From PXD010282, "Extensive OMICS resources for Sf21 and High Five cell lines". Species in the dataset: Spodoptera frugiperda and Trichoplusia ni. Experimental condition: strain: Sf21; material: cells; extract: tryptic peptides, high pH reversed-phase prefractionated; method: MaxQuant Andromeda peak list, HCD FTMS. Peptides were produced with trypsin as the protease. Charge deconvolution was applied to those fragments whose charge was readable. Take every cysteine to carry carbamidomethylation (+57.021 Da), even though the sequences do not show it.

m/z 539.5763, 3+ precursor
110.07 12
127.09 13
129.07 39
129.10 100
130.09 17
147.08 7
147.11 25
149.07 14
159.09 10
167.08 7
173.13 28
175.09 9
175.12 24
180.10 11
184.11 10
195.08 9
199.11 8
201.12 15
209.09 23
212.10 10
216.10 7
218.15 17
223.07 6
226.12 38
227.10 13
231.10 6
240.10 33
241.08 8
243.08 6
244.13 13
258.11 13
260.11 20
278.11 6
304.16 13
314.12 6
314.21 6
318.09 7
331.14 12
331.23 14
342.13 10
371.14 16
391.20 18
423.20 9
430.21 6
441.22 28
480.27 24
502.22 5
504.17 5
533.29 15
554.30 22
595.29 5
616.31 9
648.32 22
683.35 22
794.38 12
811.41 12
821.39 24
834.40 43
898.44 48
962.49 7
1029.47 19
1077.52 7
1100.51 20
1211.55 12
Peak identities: 175.12 y1; 304.16 y2; 441.22 y3; 554.30 y4; 683.35 y5; 811.41 y6; 898.44 y7; 1029.47 y8; 1100.51 y9; 258.11 b2; 794.38 y6-NH3; 1211.55 y10-NH3; 240.10 b2-H2O; 241.08 b2-NH3; 371.14 b3-H2O; 331.14 internal MQA; 110.07 imm(H)
Leading candidate: EQMQAMSQEIHER
Est. probability: 0.99
Modified residues: none | Calculated mass: 1615.7083 Da | Precursor error: -0.7 ppm | Bond coverage: 10 of 12 | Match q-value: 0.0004 | Residues whose order the peaks leave open: E1-Q2, M3-Q4